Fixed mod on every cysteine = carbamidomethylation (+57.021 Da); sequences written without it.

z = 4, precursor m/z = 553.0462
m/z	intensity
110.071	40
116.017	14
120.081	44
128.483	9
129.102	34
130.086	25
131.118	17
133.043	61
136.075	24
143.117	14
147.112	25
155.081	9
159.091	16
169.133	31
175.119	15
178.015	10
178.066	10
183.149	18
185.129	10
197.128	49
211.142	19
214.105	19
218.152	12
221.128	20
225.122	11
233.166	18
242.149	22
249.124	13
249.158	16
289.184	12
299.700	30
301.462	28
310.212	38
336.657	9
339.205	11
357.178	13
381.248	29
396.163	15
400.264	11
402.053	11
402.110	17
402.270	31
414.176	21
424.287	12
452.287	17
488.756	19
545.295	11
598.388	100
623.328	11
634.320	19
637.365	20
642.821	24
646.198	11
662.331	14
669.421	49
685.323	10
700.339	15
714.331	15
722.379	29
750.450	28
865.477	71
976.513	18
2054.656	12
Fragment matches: 110.071 -> imm. H, 120.081 -> imm. F, 129.102 -> y1-18, 130.086 -> y1-17, 133.043 -> imm. C(cam), 147.112 -> y1, 218.152 -> y2, 249.124 -> a2, 289.184 -> y3, 299.700 -> y6^2, 310.212 -> PVL internal, 381.248 -> PIGL internal, 396.163 -> b3-18, 402.270 -> y4, 414.176 -> b3, 452.287 -> PVLAA internal, 488.756 -> b10-18^2, 545.295 -> b11-18^2, 598.388 -> y6, 634.320 -> b12^2, 669.421 -> y7, 714.331 -> b13^2, 976.513 -> b10-18
Top candidate: EFHGAGKPIGLCCIAPVLAAK
Match confidence: 90%
Modified residues: only the fixed ones; Elemental formula: C99H161N27O26S2; Calculated monoisotopic mass: 2208.1548 Da; Bond coverage: 9 of 20; Measured neutral mass: 2208.156 Da; Order taken from the database: E1-H3, G4-C12, P16-V17
Likely also present: LQDLYSIVR, charge 2, m/z 553.81; its peaks: 175.119 -> y1, 242.149 -> b2, 357.178 -> b3, 637.365 -> y5, 750.450 -> y6, 865.477 -> y7

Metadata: Sample organism: Sus scrofa domesticus. The proteins had been digested by trypsin. Fragmentation was carried out by HCD, with Q Exactive HF as the instrument.